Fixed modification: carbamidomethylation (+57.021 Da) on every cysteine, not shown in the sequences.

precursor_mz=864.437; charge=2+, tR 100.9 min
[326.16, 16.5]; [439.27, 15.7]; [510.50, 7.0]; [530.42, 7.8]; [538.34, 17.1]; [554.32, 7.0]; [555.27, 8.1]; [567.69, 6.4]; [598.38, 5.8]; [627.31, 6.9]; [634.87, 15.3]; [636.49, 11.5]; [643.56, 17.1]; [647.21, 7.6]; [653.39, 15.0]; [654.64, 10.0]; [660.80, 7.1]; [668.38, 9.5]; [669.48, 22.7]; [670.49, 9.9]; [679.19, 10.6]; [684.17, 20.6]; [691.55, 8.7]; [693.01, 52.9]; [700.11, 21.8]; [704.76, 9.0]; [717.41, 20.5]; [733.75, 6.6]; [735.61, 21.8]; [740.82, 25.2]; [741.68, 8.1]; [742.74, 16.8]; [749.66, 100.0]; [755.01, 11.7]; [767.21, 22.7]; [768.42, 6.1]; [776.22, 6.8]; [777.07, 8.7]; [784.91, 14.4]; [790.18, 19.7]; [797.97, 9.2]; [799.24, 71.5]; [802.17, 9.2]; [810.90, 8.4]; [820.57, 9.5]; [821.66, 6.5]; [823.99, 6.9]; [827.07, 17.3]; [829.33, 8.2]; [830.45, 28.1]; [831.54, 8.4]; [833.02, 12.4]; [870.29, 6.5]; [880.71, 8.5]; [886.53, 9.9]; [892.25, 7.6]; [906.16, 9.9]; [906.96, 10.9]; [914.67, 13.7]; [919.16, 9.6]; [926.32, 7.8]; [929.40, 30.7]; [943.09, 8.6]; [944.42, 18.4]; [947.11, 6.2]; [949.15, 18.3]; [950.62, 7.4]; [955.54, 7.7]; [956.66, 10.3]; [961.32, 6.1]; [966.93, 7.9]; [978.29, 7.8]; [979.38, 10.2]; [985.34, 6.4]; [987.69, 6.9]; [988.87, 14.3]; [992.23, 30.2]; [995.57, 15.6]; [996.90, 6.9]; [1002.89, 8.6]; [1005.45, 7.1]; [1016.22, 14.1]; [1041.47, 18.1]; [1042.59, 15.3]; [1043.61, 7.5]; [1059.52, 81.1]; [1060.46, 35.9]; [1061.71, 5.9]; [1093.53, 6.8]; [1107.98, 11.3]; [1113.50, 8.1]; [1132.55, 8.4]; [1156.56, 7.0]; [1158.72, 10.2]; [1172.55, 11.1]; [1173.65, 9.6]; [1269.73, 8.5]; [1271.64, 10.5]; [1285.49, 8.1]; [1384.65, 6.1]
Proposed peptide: (+42.01)-M(+15.99)DKHFINDPEVLVL
Confidence in the match: 0.98
Modifications: acetylation on the N-terminus and oxidation on M1
Explained intensity: 35%
Bonds covered: 9 of 13
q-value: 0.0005
Protein: Dihydroxyacetone kinase 1 (dak1, O13902)
Protein positions: 1-14
Neutral mass: 1726.859 Da
Order taken from the database: M1-H4, E10-V11
Fragment ions:
y5-H2O 554.32
y6 669.48
y6 13C 670.49
b11^2+ 693.01
b5 717.41
b12^2+ 749.66
b13^2+ 799.24
b6 830.45
b6 13C 831.54
b7 944.42
b8-H2O 1041.47
b8 1059.52
b8 13C 1060.46
b9 1156.56
y10 1158.72
b11 1384.65

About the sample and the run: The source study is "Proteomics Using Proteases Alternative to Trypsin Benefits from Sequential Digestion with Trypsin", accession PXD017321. Sample origin: Schizosaccharomyces pombe OY26. The sample: strain: oy26; material: whole cell lysate; extract: in-gel digest with AspN. The digesting enzyme was Asp-N. For these measurements the instrument was LTQ Orbitrap Elite and fragmentation was done by CID. Fragment m/z values are accurate only to about 0.5.